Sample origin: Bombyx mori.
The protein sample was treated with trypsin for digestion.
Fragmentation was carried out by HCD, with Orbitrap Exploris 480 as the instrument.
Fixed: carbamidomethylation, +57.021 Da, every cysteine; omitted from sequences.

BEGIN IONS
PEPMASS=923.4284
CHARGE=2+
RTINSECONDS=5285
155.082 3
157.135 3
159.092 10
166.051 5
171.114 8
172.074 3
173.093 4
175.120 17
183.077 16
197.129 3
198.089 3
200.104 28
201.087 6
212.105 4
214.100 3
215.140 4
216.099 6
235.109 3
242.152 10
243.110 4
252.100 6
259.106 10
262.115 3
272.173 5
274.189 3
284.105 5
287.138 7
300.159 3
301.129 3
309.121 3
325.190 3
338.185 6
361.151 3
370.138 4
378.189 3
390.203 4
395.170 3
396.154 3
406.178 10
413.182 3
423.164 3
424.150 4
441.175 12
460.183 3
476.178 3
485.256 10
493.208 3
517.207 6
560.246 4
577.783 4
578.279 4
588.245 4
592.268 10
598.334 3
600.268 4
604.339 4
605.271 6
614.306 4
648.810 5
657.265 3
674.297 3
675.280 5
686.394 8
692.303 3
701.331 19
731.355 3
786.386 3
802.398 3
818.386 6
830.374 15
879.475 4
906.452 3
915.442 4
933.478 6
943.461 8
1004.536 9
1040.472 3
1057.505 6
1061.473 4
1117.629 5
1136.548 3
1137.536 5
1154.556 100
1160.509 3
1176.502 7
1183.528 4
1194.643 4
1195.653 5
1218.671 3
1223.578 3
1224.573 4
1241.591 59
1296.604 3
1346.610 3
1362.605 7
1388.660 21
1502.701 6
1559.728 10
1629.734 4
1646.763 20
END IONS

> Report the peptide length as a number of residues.
16 amino acid residues.

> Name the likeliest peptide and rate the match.
AQSGNFSPNLESEFYR
Conf.: 99%

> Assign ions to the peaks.
internal-GN at 172.07, y1 at 175.12, b2-NH3 at 183.08, internal-QS-H2O at 198.09, b2 at 200.10, internal-PN at 212.11, internal-QS at 216.10, internal-FS at 235.11, internal-SGN at 259.11, b3 at 287.14, internal-PNL at 325.19, y2 at 338.19, internal-SGNF at 406.18, b5-NH3 at 441.18, y3 at 485.26, y9²⁺ at 577.78, b6-NH3 at 588.25, b6 at 605.27, b7-H2O at 674.30, b7-NH3 at 675.28, b7 at 692.30, y5 at 701.33, y6 at 830.37, y7 at 943.46, y8-NH3 at 1040.47, y8 at 1057.51, y9-H2O at 1136.55, y9-NH3 at 1137.54, y9 at 1154.56, y10-H2O at 1223.58, y10-NH3 at 1224.57, y10 at 1241.59, y11 at 1388.66, y12 at 1502.70, y13 at 1559.73, y14-NH3 at 1629.73, y14 at 1646.76